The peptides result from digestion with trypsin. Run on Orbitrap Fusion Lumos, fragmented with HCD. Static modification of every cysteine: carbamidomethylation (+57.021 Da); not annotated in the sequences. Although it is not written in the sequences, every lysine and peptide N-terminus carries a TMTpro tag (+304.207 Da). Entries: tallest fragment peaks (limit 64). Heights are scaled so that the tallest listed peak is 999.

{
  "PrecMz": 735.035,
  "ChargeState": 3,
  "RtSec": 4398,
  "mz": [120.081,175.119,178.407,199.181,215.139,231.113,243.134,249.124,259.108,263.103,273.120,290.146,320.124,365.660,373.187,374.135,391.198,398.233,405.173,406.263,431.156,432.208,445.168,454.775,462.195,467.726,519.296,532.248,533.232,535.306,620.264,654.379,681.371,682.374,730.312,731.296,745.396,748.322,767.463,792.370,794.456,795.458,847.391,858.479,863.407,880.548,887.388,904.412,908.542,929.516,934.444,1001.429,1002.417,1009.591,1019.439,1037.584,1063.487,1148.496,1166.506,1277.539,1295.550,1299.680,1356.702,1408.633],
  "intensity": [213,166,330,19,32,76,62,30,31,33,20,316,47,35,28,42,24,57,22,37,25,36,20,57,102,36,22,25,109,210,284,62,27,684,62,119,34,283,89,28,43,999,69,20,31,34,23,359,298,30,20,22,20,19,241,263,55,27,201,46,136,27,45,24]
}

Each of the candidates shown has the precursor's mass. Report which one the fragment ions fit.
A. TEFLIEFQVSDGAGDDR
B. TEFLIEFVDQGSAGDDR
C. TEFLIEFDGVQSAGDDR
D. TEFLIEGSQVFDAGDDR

Answer: C

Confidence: 99%
Identified fragments: 120.081 = immonium F | 175.119 = y1 | 215.139 = int. IE-CO | 243.134 = int. IE | 263.103 = int. FD | 273.120 = y2-NH3 | 290.146 = y2 | 320.124 = int. FDG | 365.660 = y7-H2O++ | 405.173 = y3 | 406.263 = b1 | 445.168 = y4-NH3 | 462.195 = y4 | 533.232 = y5 | 535.306 = b2 | 620.264 = y6 | 654.379 = a3 | 682.374 = b3 | 730.312 = y7-H2O | 731.296 = y7-NH3 | 748.322 = y7 | 767.463 = a4 | 795.458 = b4 | 847.391 = y8 | 880.548 = a5 | 887.388 = y9-NH3 | 904.412 = y9 | 908.542 = b5 | 1001.429 = y10-H2O | 1002.417 = y10-NH3 | 1009.591 = a6 | 1019.439 = y10 | 1037.584 = b6 | 1148.496 = y11-H2O | 1166.506 = y11 | 1277.539 = y12-H2O | 1295.550 = y12 | 1299.680 = b8 | 1356.702 = b9 | 1408.633 = y13